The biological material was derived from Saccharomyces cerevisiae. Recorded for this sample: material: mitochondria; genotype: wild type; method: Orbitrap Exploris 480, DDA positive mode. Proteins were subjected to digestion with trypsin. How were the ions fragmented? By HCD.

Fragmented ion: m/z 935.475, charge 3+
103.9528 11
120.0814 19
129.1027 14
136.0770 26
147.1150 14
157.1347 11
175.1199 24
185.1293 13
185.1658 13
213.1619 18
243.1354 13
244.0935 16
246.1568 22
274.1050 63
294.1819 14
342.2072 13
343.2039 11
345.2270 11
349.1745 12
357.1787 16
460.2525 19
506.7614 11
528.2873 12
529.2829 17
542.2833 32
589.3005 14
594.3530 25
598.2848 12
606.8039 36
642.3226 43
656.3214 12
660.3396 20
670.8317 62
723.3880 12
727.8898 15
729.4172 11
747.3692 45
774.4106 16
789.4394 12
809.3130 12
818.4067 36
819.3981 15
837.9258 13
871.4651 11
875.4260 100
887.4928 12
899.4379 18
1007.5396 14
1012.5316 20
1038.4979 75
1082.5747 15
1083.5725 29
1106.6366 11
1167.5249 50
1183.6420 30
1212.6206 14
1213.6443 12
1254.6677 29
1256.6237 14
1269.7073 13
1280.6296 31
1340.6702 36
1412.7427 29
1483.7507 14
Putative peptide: IIGPNAGEM(+15.99)IAEAGLALEYGASAEDVAR (90%)
PTMs: oxidation on M9; Molecular formula: C120H194N32O43S; Theoretical neutral mass: 2803.3698 Da; Explained intensity: 47%; Bonds covered: 17 of 27; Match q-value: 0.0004; Taxon: Saccharomyces cerevisiae; Cleavage: one end was not made by the enzyme; Stretches of unproven order: I1-M9, A13-G14, L15-A16
Assignments:
m/z 875.4260: y9
m/z 1038.4979: y10
m/z 1167.5249: y11
m/z 747.3692: y7
m/z 642.3226: y6-H2O
m/z 818.4067: y8
m/z 1340.6702: b14
m/z 1280.6296: y12
m/z 1083.5725: b11
m/z 136.0770: imm Y
m/z 175.1199: y1
m/z 246.1568: y2
m/z 660.3396: y6
m/z 1012.5316: b10
m/z 460.2525: y4
m/z 899.4379: b9
m/z 1212.6206: b12
m/z 589.3005: y5
m/z 185.1293: internal IA
m/z 243.1354: internal LE
m/z 157.1347: internal IA-CO
m/z 345.2270: y3